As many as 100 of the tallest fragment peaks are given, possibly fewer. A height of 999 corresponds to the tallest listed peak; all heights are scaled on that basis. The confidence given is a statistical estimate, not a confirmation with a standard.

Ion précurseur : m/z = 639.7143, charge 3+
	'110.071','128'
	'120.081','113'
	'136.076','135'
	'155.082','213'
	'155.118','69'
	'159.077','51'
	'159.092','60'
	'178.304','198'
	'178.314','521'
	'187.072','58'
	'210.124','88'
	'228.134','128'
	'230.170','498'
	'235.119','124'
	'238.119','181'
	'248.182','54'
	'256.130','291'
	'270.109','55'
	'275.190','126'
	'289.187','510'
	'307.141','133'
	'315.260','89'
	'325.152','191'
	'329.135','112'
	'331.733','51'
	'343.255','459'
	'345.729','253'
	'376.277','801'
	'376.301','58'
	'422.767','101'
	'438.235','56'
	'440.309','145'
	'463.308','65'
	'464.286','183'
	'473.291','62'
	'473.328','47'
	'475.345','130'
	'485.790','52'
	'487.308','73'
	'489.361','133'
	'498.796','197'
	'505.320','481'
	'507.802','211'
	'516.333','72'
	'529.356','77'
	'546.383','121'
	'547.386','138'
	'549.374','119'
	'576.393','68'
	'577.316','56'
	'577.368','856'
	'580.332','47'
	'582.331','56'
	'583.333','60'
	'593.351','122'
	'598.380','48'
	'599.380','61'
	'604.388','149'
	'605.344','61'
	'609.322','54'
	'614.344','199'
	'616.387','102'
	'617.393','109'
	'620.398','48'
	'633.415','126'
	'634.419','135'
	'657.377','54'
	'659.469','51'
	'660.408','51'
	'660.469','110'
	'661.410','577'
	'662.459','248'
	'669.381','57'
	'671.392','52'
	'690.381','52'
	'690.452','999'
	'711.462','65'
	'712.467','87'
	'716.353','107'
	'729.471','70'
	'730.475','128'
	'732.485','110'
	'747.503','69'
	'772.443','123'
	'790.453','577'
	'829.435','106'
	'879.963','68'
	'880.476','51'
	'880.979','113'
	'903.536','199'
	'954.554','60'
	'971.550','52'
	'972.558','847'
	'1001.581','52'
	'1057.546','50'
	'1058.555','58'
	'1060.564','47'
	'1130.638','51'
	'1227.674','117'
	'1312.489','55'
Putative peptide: (tmt)-LPHLPGTS(-h2o)IEGVEK(tmt)
P(correct): 0.80
Also possible: (tmt)-LPHLPGT(-h2o)SIEGVEK(tmt) [0.10]
Peaks accounted for under the best match: 110.071 imm. H, 155.082 int PG, 159.077 int GT, 187.072 int EG, 230.170 cleaved tag, 235.119 int PH, 238.119 int PGT-H2O, 256.130 int PGT, 289.187 b_3++, 315.260 a_1, 325.152 int PGTS(-h2o), 343.255 b_1, 345.729 b_4++, 376.277 y_1, 422.767 b_6++, 438.235 int PGTS(-h2o)I, 440.309 b_2, 464.286 b_7-H2O++, 473.291 b_7++, 487.308 y_2-H2O, 498.796 b_8-H2O++, 505.320 y_2, 507.802 b_8++, 549.374 a_3, 577.368 b_3, 604.388 y_3, 605.344 y_10-H2O++, 614.344 y_10++, 657.377 b_11++, 661.410 y_4, 662.459 a_4, 690.452 b_4, 772.443 y_5-H2O, 790.453 y_5, 903.536 y_6, 954.554 y_7-H2O, 972.558 y_7, 1130.638 y_9, 1227.674 y_10

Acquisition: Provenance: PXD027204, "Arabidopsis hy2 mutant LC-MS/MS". Organism of origin: Arabidopsis thaliana. The sample: strain: Col-4; material: seedlings; genotype: wild type; medium: half-strength Murashige and Skoog, 1% sucrose, agar; fraction: 5. Proteins were cut into peptides with trypsin. Spectra were recorded on Orbitrap Fusion Lumos using HCD fragmentation.